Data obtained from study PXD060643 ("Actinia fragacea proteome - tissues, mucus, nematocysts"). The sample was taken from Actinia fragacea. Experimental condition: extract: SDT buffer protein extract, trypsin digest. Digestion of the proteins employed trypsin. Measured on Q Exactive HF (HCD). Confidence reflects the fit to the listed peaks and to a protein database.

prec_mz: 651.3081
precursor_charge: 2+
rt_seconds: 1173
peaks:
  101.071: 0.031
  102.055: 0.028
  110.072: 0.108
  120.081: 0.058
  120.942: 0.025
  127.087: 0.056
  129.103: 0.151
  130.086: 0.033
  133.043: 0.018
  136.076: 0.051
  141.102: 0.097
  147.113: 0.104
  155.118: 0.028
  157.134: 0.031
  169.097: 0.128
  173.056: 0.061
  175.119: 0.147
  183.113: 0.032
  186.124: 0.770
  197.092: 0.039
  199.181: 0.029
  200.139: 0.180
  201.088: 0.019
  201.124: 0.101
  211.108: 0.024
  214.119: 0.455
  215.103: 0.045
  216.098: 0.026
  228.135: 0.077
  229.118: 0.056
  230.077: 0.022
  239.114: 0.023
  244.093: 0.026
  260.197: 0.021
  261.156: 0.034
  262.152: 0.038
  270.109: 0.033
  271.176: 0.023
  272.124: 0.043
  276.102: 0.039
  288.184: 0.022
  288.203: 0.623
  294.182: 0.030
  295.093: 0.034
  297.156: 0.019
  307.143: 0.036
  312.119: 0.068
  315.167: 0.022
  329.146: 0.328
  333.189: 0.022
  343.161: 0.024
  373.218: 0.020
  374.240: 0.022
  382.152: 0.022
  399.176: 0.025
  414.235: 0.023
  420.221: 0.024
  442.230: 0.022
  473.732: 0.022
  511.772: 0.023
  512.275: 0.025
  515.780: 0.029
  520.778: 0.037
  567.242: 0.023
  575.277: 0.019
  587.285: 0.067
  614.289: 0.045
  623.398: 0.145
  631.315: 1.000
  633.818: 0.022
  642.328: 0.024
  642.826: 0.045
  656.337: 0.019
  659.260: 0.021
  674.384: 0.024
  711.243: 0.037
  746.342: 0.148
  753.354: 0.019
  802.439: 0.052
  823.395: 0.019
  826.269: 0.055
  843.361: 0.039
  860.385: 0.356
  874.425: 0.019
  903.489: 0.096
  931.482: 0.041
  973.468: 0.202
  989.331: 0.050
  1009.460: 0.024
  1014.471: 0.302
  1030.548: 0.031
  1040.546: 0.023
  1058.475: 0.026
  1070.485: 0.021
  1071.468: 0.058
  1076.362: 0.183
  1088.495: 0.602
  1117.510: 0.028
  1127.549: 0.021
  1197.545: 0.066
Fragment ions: 631.315 y6+ | 186.124 a2+ | 1088.495 y10+ | 214.119 b2+ | 860.385 y8+ | 329.146 b3+ | 973.468 y9+ | 200.139 internal IN-CO | 746.342 y7+ | 175.119 y1+ | 201.124 internal DI-CO | 228.135 internal IN | 312.119 b3-NH3+ | 1071.468 y10-NH3+ | 229.118 internal DI | 614.289 y6-NH3+ | 215.103 internal VD | 197.092 b2-NH3+ | 843.361 y8-NH3+ | 262.152 y2+ | 420.221 y4+ | 343.161 internal DIN | 414.235 a4+ | 230.077 internal ND | 333.189 y3+ | 442.230 b4+ | 1070.485 y10-H2O+
Match: NVDINDPNSASR
Confidence: very strong
Molecular formula: C51H84N18O22
Theoretical neutral mass: 1300.6008 Da
Precursor mass error: +0.7 ppm
Share of listed intensity explained: 56%
Bonds covered: 9 of 11
Observed mass: 1300.602 Da
Residues whose order the peaks leave open: N1-V2, P7-N8